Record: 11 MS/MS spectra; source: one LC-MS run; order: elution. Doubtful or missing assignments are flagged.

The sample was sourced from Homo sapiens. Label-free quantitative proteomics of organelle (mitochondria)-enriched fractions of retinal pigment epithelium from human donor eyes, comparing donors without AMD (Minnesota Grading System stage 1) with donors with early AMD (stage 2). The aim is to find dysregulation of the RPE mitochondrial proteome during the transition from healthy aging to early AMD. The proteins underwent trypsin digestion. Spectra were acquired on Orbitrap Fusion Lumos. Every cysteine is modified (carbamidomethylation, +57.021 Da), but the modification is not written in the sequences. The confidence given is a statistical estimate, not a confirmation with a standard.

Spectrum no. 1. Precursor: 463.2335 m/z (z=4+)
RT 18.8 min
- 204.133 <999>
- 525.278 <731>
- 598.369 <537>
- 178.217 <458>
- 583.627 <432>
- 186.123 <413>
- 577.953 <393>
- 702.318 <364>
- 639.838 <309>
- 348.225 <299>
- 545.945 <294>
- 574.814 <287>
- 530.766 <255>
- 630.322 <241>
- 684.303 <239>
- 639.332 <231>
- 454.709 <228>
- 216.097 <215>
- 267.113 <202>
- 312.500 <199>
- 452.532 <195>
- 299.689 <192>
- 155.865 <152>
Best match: TNNDKEVNAEHH(+15.99)IKGK
Match confidence: 30%
Other contenders: another sequence or form (prob. 70%)
Matched peaks:
y2-H2O 186.123
y2 204.133
b2 216.097
y5++ 299.689
y9++ 525.278
y10++ 574.814
y15+++ 583.627
y5 598.369
y11-H2O++ 630.322
y11++ 639.332
y11++ 13C 639.838
b6-H2O 684.303
b6 702.318

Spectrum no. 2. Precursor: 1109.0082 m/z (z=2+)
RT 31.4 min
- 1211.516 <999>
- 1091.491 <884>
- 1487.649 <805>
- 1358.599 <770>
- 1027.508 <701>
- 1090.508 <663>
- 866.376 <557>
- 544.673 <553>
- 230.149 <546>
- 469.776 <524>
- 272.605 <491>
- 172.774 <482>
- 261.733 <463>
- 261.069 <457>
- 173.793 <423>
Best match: TKSENGLEFTSSGS(+27.99)ANTETTK
Match confidence: 10%
Other contenders: TKSENGLEFTSS(+27.99)GSANTETTK (prob. 10%); TKSENGLEFTS(+27.99)SGSANTETTK (prob. 10%); another sequence or form (prob. 70%)
Matched peaks (best match):
b2 230.149
b10-NH3 1090.508
y12 1211.516
y13 1358.599
y14 1487.649

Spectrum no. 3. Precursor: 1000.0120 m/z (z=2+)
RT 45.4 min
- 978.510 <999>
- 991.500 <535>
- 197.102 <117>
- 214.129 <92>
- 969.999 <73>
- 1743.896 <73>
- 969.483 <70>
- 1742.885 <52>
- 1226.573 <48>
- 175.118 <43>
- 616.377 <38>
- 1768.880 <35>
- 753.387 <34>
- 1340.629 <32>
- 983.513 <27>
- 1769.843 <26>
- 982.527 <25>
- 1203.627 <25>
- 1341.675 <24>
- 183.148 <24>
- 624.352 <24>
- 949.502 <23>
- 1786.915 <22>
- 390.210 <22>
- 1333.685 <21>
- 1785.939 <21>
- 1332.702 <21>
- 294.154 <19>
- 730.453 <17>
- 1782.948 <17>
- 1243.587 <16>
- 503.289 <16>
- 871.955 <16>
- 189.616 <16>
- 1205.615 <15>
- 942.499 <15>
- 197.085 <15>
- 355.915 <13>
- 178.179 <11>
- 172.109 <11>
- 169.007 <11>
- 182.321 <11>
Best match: GRPLAEESEQ(+0.98)ERLLGGTR
Match confidence: 85%
Other contenders: another sequence or form (prob. 15%)
Matched peaks:
y1 175.118
b2-NH3 197.102
b2 214.129
b3-NH3 294.154
y4 390.210
y5 503.289
y6 616.377
b6 624.352
b7 753.387
prec-NH3++ 991.500
y16-NH3 1768.880

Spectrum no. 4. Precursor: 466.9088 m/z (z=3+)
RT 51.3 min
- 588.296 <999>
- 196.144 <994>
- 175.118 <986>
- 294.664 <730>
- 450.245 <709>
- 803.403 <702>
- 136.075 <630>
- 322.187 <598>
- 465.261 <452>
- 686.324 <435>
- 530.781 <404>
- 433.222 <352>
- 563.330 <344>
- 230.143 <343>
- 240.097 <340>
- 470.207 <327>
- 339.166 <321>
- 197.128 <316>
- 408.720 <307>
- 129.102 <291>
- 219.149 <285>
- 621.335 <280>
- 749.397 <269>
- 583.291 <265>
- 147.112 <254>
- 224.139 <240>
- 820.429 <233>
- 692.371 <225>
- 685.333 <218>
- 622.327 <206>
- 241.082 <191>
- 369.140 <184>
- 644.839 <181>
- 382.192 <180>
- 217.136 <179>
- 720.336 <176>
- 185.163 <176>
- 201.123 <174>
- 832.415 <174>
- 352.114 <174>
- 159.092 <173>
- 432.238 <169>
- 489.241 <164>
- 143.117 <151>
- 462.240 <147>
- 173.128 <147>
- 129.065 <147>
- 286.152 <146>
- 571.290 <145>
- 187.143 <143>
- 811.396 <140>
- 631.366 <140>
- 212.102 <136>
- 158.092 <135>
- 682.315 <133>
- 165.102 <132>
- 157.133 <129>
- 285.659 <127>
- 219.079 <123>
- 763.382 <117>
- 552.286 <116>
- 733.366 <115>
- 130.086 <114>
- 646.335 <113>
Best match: not identified

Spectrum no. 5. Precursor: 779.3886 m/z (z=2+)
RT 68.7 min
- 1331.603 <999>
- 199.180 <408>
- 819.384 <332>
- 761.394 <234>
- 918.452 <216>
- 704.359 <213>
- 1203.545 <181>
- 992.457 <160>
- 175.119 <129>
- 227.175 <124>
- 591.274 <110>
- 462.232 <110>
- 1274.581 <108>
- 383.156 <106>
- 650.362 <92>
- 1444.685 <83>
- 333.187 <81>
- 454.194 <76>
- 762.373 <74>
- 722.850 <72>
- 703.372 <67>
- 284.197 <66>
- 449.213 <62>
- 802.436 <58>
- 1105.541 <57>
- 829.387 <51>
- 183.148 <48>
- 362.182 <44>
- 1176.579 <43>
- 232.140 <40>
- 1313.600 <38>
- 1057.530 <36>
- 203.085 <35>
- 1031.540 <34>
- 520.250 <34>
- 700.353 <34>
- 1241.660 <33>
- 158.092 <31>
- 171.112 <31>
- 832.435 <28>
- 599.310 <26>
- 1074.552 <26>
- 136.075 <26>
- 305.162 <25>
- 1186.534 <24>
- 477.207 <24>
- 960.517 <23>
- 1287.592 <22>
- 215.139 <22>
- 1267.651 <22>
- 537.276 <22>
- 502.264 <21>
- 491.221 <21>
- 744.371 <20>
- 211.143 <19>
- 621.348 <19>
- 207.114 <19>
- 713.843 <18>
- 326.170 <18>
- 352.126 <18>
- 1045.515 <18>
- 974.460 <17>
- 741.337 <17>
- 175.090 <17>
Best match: ILGAD(-18.01)TSVDLEETGR
Match confidence: 55%
Other contenders: ILGADT(-18.01)SVDLEETGR (prob. 20%); ILGADTS(-18.01)VDLEETGR (prob. 15%)
Matched peaks (best match):
y1-NH3 158.092
internal LG 171.112
y1 175.119
a2 199.180
b2 227.175
y2 232.140
b3 284.197
y3 333.187
y4 462.232
y5 591.274
y6 704.359
y14-H2O++ 713.843
y14++ 722.850
y7 819.384
y8 918.452
y11 1203.545
y12 1274.581
y13-H2O 1313.600
y13 1331.603
y14 1444.685

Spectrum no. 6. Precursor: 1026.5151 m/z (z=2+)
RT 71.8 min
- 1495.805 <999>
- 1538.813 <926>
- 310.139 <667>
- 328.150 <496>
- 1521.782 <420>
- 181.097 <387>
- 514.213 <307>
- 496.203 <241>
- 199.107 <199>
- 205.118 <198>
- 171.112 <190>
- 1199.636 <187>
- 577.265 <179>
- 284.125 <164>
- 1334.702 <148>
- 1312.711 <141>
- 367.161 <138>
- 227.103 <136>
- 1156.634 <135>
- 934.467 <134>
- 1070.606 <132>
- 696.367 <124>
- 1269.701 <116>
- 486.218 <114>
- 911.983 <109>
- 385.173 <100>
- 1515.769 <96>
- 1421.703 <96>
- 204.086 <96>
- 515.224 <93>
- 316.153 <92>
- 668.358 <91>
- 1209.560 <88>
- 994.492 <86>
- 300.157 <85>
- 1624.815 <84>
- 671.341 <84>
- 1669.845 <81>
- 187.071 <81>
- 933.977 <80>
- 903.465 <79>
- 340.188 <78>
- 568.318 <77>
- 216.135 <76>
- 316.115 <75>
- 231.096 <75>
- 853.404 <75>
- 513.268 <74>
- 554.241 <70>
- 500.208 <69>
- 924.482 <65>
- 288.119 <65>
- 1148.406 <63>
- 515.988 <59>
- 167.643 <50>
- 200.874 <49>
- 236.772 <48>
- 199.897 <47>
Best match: GEPTEPEIEARPR(+0.98)LAAESV
Match confidence: 85%
Other contenders: another sequence or form (prob. 15%)
Matched peaks:
b2 187.071
y2 205.118
b3 284.125
internal AES 288.119
internal EPT-H2O 310.139
y3-H2O 316.153
internal EPT 328.150
internal PEI 340.188
b4-H2O 367.161
b4 385.173
a5 486.218
b5-H2O 496.203
b5 514.213
internal PTEPE 554.241
internal PEIEAR 696.367
b8 853.404
y17-H2O++ 924.482
y10 1070.606
y11 1199.636
b11 1209.560
y12 1312.711
y14-NH3 1521.782
y14 1538.813

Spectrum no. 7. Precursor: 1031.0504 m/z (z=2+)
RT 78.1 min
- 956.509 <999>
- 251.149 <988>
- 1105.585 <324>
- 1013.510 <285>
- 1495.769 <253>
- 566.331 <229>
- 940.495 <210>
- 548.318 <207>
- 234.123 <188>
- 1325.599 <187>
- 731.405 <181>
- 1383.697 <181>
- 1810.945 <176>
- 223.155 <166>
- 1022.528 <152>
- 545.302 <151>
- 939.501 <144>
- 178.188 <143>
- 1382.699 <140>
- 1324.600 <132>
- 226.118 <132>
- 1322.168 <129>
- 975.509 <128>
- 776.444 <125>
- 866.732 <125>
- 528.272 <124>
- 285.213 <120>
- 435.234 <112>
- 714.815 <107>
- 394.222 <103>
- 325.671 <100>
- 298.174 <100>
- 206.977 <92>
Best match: LHTTLLD(-18.01)ITDPQSVQQAAK
Match confidence: 15%
Other contenders: LHTTLLDITD(-18.01)PQSVQQAAK (prob. 15%); LHTTLLDIT(-18.01)DPQSVQQAAK (prob. 5%); another sequence or form (prob. 65%)
Matched peaks (best match):
a2 223.155
internal PQ 226.118
b2 251.149
b4-H2O 435.234
y5-NH3 528.272
y5 545.302
b5-H2O 548.318
b5 566.331
y7 731.405
y9-NH3 939.501
y9 956.509
prec-NH3++ 1022.528
b10 1105.585
y13 1382.699
y13 13C 1383.697
y14 1495.769
y17 1810.945

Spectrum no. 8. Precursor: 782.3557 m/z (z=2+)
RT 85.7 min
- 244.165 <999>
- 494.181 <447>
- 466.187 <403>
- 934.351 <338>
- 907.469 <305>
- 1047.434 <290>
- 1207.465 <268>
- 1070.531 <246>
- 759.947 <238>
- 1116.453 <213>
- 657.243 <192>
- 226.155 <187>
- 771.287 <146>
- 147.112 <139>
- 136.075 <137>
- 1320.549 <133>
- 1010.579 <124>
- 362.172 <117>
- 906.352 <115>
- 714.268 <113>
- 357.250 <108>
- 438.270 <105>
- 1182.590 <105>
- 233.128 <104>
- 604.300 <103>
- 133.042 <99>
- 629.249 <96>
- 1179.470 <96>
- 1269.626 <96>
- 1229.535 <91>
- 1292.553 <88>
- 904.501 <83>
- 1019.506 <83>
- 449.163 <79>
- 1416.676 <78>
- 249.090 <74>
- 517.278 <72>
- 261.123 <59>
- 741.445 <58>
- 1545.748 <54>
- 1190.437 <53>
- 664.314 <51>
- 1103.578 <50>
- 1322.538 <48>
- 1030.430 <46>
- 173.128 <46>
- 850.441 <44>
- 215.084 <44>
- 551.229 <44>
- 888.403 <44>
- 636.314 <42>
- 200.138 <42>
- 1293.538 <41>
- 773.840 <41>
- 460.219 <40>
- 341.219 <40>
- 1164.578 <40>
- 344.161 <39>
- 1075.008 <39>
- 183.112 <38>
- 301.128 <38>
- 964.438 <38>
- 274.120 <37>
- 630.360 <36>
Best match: CVN(-17.03)HYGGYLCLPK
Match confidence: 75%
Other contenders: another sequence or form (prob. 25%)
Matched peaks:
a1 133.042
imm. Y 136.075
y1 147.112
y2-H2O 226.155
y2 244.165
internal LC 274.120
internal HY 301.128
y3 357.250
a4 466.187
b4 494.181
y4 517.278
y10++ 604.300
a5 629.249
y5 630.360
b5 657.243
b6 714.268
b7 771.287
prec-NH3++ 773.840
y7 850.441
a8 906.352
y8 907.469
b8 934.351
b9 1047.434
y9 1070.531
a10 1179.470
b10-NH3 1190.437
b10 1207.465
a11 1292.553
b11 1320.549

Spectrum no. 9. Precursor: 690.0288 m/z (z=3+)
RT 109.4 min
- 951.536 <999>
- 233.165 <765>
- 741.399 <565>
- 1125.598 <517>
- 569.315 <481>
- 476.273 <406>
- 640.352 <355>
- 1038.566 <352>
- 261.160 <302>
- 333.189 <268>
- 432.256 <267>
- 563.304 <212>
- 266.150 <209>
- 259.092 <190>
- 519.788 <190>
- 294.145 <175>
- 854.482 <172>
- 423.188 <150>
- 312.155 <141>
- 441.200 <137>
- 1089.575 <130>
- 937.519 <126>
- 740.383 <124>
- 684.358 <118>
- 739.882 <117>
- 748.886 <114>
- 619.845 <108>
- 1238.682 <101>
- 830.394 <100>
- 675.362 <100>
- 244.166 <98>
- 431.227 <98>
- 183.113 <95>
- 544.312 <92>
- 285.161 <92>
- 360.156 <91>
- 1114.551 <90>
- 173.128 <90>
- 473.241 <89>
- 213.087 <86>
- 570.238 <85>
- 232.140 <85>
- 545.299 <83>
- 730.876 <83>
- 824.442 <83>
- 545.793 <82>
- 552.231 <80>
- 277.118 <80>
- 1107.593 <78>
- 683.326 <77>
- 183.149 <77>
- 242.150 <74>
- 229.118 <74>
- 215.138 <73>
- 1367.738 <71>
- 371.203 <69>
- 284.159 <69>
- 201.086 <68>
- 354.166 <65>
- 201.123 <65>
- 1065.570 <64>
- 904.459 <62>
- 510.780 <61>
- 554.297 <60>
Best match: LFET(-18.01)VEELSSPLTAHVTGR
Match confidence: 65%
Other contenders: LFE(-18.01)TVEELSSPLTAHVTGR (prob. 15%); another sequence or form (prob. 20%)
Matched peaks (best match):
internal LS-CO 173.128
internal T(-18.01)V 183.113
internal LS 201.123
internal ET(-18.01) 213.087
internal LT 215.138
internal VE 229.118
y2 232.140
a2 233.165
internal EE 259.092
b2 261.160
internal FE 277.118
y5++ 285.161
internal ET(-18.01)V-H2O 294.145
internal ET(-18.01)V 312.155
y3 333.189
internal FET(-18.01) 360.156
y7++ 371.203
y4 432.256
internal ET(-18.01)VE 441.200
b4 473.241
y9++ 476.273
y10-H2O++ 510.780
y10++ 519.788
b5-H2O 554.297
y11++ 563.304
y5 569.315
y12++ 619.845
y6 640.352
y13-H2O++ 675.362
y14-H2O++ 739.882
y14-H2O++ 13C 740.383
y7 741.399
y14++ 748.886
b7 830.394
y8 854.482
y17++ 904.459
y9 951.536
y10 1038.566
y11-H2O 1107.593
y11 1125.598
y12 1238.682
y13 1367.738

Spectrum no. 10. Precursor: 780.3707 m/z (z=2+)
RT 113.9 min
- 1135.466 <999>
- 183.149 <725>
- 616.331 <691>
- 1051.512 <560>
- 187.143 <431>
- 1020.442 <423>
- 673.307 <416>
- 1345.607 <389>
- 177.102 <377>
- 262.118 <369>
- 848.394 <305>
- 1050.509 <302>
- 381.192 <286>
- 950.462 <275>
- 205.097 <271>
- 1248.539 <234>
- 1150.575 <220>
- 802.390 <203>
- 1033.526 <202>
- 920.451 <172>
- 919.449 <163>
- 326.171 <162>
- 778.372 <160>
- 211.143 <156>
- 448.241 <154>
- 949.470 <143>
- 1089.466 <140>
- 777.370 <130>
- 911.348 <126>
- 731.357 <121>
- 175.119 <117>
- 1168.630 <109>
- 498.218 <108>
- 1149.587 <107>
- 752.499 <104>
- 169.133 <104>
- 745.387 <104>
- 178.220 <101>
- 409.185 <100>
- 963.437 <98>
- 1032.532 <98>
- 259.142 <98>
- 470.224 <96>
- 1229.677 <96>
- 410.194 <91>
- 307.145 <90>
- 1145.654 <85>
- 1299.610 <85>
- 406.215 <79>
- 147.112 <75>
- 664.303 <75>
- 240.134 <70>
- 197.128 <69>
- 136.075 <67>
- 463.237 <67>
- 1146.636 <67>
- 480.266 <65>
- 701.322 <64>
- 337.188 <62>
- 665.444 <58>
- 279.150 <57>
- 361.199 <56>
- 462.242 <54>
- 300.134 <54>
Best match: TIPIDGDFFS(+27.99)YTR
Match confidence: 75%
Other contenders: TIPIDGDFFSYT(+27.99)R (prob. 10%); another sequence or form (prob. 15%)
Matched peaks (best match):
imm. Y 136.075
y1 175.119
a2 187.143
b2-H2O 197.128
y2-NH3 259.142
internal PID 326.171
internal PIDGD 498.218
y11-H2O++ 664.303
y11++ 673.307
y5 701.322
y6 848.394
y8 1020.442
y9 1135.466
y10 1248.539
y11 1345.607

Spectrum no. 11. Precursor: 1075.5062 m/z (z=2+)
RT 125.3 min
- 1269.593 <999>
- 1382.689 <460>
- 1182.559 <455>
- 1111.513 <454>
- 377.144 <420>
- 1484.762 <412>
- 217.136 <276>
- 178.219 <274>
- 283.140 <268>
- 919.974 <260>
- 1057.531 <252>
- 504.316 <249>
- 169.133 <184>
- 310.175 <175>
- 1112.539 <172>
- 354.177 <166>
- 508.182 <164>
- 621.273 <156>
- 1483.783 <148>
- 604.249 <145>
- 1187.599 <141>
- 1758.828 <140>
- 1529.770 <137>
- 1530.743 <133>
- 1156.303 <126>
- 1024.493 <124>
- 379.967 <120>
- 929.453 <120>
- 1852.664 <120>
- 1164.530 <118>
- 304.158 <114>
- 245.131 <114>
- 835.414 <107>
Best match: LMFNDFLSASSD(-18.01)TQTSLYK
Match confidence: 40%
Other contenders: LMFNDFLSASSDT(-18.01)QTSLYK (prob. 15%); LMFNDFLSASSDTQT(-18.01)SLYK (prob. 15%); LMFNDFLSASS(-18.01)DTQTSLYK (prob. 10%); another sequence or form (prob. 20%)
Matched peaks (best match):
a2 217.136
b2 245.131
y2 310.175
internal FND 377.144
internal MFND 508.182
b5-NH3 604.249
b5 621.273
y9 1024.493
y10 1111.513
y11-H2O 1164.530
y11 1182.559
y12 1269.593
y13 1382.689
y14 1529.770
y16 1758.828